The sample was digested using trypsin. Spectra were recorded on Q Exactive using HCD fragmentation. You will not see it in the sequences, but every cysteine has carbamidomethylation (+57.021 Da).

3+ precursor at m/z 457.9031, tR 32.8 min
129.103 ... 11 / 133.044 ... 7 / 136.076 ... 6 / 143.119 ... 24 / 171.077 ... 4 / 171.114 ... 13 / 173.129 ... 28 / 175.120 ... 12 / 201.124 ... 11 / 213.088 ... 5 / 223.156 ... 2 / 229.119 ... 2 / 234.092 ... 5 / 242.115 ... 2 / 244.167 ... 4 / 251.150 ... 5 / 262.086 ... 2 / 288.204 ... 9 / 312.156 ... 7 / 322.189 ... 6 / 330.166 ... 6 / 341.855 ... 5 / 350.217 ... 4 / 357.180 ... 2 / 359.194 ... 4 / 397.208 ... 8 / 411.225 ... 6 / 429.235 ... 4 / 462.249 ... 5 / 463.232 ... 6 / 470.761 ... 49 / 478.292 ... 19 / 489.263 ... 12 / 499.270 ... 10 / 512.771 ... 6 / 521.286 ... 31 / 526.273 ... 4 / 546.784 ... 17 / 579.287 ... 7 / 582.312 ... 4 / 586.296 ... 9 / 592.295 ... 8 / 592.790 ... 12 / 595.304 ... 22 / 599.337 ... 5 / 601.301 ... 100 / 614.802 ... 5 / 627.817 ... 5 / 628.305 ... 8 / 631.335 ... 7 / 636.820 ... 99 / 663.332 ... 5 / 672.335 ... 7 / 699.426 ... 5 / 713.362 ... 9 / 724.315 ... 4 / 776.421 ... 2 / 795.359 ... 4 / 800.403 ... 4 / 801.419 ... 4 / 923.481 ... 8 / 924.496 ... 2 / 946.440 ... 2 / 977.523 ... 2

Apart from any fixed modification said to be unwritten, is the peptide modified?
No modifications to list.

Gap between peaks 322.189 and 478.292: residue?
The observed gap, 156.103, agrees with the residue mass of arginine (R), 156.101.

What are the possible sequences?
VACTPLHDRFR, confident, 99%

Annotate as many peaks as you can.
133.044 [imm. C(cam)], 143.119 [a2], 171.114 [b2], 175.120 [y1], 223.156 [internal LH-CO], 234.092 [internal CT-CO], 251.150 [internal LH], 262.086 [internal CT], 322.189 [y2], 357.180 [y5-NH3²⁺], 462.249 [y7-NH3²⁺], 463.232 [internal PLHD], 470.761 [y7²⁺], 478.292 [y3], 512.771 [y8-NH3²⁺], 521.286 [y8²⁺], 592.295 [y9-H2O²⁺], 592.790 [y9-NH3²⁺], 601.301 [y9²⁺], 627.817 [y10-H2O²⁺], 628.305 [y10-NH3²⁺], 636.820 [y10²⁺], 923.481 [y7-NH3]

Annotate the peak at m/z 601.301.
Assignment for m/z 601.301: y9²⁺, i.e. the last 9 residues (CTPLHDRFR), charge 2+.